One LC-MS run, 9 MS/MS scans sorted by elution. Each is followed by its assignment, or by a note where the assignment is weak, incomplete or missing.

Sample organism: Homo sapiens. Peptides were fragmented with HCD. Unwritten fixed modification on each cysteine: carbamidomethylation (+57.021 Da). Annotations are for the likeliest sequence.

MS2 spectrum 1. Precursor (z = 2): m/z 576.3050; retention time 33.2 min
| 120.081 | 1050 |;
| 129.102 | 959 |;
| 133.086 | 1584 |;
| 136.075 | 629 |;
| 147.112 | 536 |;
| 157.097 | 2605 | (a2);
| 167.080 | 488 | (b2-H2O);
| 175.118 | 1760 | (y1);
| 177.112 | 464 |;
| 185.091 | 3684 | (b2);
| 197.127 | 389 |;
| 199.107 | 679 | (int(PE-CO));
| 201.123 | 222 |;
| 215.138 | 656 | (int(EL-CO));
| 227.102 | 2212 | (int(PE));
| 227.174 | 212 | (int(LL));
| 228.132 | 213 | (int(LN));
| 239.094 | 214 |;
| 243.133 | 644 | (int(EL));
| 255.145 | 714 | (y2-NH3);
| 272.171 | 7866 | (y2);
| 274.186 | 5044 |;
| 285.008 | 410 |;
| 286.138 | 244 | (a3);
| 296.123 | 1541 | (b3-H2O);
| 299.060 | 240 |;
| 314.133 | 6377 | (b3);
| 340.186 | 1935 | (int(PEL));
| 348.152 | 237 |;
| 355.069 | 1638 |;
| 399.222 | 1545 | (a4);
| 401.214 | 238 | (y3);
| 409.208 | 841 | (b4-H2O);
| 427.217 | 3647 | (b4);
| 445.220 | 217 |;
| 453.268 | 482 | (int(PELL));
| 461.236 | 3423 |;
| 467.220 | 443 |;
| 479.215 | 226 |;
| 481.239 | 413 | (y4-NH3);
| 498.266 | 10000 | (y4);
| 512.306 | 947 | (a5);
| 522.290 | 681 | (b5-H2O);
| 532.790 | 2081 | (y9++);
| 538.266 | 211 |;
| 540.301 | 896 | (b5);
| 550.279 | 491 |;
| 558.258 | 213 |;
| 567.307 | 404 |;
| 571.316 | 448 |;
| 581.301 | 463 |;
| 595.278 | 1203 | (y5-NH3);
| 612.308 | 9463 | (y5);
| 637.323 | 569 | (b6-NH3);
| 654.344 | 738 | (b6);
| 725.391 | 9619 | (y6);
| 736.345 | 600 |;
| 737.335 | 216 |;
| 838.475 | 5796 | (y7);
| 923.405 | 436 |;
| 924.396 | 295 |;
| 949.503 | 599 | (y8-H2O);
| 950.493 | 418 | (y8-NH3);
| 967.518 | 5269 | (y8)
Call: SPELLNPEPR
Confidence: almost certain, 99%
Alternatives: -
Molecular formula: C50H82N14O17; Explained intensity: 80%; Protein: Zinc transporter ZIP4 (SLC39A4, Q6P5W5); Protein's organism: Homo sapiens

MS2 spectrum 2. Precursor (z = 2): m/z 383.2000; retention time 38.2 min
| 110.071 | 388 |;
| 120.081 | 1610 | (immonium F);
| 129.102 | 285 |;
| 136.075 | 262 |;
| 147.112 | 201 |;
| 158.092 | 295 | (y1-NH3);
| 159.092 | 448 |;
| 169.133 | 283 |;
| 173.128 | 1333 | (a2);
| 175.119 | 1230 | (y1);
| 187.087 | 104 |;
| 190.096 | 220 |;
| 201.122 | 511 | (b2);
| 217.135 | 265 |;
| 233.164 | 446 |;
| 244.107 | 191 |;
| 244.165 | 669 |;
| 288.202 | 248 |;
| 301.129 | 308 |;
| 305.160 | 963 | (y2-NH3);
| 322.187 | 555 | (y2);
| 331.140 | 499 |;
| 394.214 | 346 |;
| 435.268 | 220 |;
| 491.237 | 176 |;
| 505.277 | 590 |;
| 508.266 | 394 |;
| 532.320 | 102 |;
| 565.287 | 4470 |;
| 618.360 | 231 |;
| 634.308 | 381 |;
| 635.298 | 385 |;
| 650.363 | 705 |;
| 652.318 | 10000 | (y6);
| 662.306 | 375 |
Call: ISGDAFR
Confidence: more likely than not, 75%
Alternatives: -

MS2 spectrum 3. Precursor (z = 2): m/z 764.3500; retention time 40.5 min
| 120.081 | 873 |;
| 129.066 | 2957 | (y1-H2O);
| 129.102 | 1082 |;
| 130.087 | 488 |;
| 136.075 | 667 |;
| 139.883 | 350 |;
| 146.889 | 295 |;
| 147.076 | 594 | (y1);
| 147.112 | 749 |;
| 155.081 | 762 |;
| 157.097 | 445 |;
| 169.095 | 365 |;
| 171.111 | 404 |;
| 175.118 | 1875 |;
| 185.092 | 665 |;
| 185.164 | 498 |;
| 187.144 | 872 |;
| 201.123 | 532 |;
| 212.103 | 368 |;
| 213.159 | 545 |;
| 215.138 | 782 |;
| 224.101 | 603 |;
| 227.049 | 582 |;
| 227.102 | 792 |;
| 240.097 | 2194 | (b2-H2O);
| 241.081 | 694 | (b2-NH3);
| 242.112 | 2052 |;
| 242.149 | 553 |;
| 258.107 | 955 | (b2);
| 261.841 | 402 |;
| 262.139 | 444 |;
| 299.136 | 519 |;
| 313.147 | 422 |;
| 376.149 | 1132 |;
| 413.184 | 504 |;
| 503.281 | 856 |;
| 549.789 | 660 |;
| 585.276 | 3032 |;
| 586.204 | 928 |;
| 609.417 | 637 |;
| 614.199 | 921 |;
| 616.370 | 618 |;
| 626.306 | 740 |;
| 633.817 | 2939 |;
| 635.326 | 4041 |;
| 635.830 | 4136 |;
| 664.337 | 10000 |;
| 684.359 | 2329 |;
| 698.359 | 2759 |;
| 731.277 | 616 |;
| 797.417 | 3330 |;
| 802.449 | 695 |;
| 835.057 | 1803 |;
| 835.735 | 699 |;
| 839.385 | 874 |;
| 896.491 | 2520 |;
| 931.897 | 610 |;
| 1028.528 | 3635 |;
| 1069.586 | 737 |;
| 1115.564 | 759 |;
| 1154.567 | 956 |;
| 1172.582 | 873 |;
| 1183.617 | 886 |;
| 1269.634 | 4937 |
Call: EQPGSPEWIQ[Deamidated]LDQ
Confidence: about even, 55%
Alternatives: -

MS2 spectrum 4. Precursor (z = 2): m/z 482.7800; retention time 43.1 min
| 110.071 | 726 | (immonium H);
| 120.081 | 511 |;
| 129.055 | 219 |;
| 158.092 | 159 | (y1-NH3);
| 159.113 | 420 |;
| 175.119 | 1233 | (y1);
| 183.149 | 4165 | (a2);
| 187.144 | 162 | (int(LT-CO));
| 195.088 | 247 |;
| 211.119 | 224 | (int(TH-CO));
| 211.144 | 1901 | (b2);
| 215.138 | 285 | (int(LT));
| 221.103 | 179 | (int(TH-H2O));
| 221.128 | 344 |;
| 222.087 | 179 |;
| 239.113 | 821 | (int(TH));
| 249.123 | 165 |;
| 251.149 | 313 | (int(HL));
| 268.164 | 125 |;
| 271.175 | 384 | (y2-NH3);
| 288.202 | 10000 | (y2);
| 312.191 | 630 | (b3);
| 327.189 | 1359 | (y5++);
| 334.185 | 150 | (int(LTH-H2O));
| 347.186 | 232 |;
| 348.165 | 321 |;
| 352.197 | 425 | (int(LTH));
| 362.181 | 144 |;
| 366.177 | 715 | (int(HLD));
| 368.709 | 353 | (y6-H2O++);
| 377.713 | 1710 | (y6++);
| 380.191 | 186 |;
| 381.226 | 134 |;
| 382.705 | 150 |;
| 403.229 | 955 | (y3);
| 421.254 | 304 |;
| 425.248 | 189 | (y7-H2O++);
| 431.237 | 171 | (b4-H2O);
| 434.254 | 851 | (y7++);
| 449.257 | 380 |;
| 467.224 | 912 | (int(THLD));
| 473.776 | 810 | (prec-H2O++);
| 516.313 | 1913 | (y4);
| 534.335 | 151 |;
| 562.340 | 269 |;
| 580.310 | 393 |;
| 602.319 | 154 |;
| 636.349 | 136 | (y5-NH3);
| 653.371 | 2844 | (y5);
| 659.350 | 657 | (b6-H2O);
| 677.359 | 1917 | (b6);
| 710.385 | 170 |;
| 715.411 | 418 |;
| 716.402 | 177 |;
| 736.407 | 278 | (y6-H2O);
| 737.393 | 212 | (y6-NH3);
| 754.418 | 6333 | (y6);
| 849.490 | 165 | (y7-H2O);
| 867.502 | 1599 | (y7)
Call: PLTHLDLR
Confidence: almost certain, 98%
Alternatives: -
Molecular formula: C43H73N13O12; Explained intensity: 89%

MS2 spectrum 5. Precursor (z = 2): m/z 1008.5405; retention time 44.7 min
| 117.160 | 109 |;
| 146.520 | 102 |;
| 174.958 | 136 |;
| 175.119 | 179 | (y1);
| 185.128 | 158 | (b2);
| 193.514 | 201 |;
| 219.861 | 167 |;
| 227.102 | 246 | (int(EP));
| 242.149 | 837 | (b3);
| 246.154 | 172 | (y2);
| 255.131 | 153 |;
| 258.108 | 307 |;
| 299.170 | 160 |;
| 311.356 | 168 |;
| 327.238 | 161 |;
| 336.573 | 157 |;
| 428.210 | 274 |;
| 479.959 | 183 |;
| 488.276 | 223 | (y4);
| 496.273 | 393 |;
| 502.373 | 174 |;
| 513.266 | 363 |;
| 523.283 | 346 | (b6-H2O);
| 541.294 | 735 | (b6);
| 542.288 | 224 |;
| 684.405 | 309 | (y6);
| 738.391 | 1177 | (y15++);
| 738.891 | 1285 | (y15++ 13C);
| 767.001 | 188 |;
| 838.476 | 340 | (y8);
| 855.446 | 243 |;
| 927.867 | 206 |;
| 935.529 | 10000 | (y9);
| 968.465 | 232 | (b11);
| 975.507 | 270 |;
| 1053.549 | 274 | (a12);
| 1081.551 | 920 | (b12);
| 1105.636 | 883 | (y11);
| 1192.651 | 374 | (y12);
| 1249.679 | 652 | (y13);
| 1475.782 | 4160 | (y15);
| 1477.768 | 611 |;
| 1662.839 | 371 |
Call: ALGLGEPEGSGLPPGPVLEAR
Confidence: almost certain, 99%
Alternatives: -
Molecular formula: C89H146N24O29; Explained intensity: 82%; Protein: Zinc transporter ZIP4 (SLC39A4, Q6P5W5); Protein's organism: Homo sapiens

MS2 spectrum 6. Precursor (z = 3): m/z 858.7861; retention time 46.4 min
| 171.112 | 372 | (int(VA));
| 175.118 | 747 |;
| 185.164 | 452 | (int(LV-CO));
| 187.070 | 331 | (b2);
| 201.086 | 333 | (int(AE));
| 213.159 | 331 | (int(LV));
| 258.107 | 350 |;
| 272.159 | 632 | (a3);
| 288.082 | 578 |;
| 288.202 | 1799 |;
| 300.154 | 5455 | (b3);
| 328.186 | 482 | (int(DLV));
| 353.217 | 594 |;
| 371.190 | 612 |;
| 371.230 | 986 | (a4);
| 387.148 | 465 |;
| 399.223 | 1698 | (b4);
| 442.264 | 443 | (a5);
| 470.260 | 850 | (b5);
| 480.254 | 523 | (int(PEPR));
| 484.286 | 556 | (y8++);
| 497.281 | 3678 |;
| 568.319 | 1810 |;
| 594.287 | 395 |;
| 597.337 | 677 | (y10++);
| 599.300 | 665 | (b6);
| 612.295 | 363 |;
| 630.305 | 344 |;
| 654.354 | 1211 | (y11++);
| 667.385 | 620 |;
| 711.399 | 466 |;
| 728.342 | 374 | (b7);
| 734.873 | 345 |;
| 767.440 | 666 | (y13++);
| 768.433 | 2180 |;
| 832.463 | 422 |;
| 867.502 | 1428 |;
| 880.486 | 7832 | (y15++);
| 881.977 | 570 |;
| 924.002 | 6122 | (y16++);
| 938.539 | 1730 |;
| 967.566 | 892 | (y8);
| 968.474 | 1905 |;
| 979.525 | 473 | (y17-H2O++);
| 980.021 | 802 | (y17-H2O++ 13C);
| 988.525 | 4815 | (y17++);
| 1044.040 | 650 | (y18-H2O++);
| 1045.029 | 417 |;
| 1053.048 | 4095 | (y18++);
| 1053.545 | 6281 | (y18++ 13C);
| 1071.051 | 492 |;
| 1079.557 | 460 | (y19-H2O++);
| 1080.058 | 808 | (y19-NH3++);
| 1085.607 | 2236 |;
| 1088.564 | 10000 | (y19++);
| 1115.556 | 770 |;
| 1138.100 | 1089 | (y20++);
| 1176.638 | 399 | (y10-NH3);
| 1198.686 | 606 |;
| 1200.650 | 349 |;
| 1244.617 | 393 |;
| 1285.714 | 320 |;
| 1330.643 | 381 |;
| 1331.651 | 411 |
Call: ADLVAEESPELLNPEPRRLSPEL
Confidence: almost certain, 99%
Alternatives: -
Molecular formula: C112H184N30O39; Explained intensity: 69%; Protein: Zinc transporter ZIP4 (SLC39A4, Q6P5W5); Protein's organism: Homo sapiens

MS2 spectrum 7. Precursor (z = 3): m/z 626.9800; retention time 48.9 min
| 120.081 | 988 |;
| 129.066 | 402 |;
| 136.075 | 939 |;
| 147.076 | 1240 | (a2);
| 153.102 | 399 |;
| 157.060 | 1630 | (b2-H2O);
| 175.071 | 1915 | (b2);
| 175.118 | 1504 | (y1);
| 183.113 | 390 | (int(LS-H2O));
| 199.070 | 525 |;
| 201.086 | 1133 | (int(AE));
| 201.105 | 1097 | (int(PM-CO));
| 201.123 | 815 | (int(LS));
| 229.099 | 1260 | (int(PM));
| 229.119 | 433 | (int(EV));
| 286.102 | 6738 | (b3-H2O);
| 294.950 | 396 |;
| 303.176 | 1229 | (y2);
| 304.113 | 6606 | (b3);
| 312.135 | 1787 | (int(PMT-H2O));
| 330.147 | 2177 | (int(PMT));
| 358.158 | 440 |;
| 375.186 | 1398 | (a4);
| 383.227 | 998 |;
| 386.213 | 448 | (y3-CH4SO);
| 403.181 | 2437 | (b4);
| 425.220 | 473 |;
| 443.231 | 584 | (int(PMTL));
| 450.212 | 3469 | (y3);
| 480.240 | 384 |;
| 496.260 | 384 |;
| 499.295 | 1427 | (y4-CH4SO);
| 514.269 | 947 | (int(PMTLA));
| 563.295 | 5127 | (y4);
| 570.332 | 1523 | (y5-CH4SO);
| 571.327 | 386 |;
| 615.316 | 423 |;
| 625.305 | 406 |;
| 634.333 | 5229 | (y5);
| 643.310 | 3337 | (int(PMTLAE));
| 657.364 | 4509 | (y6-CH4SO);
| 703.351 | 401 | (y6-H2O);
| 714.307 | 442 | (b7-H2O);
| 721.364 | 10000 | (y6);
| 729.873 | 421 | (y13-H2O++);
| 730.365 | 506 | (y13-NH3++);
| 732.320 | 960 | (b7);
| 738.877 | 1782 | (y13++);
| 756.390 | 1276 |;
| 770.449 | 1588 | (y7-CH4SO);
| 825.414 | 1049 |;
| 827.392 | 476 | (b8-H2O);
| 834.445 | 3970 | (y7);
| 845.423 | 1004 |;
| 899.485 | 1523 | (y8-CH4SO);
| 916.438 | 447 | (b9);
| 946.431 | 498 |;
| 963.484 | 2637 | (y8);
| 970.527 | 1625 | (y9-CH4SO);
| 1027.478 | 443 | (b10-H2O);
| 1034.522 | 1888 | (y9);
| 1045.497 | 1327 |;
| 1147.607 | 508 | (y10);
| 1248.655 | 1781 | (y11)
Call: SSEVPMTLAELSALM[Oxidation]QR
Confidence: almost certain, 99%
Alternatives: -
Molecular formula: C78H135N21O28S2; Explained intensity: 88%; Protein: Zinc transporter ZIP4 (SLC39A4, Q6P5W5); Protein's organism: Homo sapiens

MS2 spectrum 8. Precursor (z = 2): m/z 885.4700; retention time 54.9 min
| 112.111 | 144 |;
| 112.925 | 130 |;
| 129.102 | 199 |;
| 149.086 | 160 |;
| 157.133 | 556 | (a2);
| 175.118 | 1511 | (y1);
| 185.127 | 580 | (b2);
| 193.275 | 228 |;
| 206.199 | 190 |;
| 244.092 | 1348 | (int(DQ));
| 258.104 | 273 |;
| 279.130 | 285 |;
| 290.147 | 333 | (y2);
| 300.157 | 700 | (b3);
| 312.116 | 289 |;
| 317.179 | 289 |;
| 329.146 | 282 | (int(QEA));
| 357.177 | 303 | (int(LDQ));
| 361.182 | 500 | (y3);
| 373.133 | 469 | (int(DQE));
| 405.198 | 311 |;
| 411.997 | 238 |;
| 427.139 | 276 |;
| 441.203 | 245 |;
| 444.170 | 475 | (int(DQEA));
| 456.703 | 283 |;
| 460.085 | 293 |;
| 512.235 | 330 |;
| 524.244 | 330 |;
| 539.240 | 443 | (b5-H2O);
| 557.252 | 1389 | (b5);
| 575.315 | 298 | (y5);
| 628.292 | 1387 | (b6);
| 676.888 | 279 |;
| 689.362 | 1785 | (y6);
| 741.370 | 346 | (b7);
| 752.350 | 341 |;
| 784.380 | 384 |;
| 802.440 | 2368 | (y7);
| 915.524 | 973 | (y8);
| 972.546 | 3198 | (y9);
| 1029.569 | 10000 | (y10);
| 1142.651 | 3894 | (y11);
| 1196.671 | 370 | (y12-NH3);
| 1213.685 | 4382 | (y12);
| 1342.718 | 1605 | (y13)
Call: ALDQEALGGLLNTLADR
Confidence: almost certain, 99%
Alternatives: -
Molecular formula: C75H128N22O27; Explained intensity: 88%; Protein: Zinc transporter ZIP4 (SLC39A4, Q6P5W5); Protein's organism: Homo sapiens

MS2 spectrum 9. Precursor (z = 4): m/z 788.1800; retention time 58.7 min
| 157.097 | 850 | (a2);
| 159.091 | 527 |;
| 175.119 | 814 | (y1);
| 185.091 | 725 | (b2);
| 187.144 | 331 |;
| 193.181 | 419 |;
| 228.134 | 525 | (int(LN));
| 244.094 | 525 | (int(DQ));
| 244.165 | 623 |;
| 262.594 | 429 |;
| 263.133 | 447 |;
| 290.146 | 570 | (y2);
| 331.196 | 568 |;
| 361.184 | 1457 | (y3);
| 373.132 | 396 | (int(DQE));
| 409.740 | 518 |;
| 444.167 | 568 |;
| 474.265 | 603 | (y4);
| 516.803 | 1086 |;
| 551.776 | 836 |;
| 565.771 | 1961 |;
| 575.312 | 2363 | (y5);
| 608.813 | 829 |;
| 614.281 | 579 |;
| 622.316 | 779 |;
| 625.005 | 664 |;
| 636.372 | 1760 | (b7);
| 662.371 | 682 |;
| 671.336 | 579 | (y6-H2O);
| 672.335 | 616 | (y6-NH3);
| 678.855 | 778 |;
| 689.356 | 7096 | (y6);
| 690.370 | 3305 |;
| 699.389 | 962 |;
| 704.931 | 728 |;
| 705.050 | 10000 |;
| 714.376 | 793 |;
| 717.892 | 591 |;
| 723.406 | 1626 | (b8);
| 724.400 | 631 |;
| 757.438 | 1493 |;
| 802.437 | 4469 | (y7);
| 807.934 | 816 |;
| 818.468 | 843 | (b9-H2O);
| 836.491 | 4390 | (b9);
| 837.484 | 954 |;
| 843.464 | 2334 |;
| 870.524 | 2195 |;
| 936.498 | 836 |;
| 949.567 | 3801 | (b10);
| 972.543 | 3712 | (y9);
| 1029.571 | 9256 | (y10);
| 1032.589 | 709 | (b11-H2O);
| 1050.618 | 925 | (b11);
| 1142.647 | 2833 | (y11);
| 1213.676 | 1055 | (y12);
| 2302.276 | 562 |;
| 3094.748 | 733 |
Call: SPPAGLLSLLTSGQGALDQEALGGLLNTLADR as its M+1 isotope
Confidence: highly likely, 90%
Alternatives: -
Molecular formula: C136H230N38O47; Explained intensity: 57%; Protein: Zinc transporter ZIP4 (SLC39A4, Q6P5W5); Protein's organism: Homo sapiens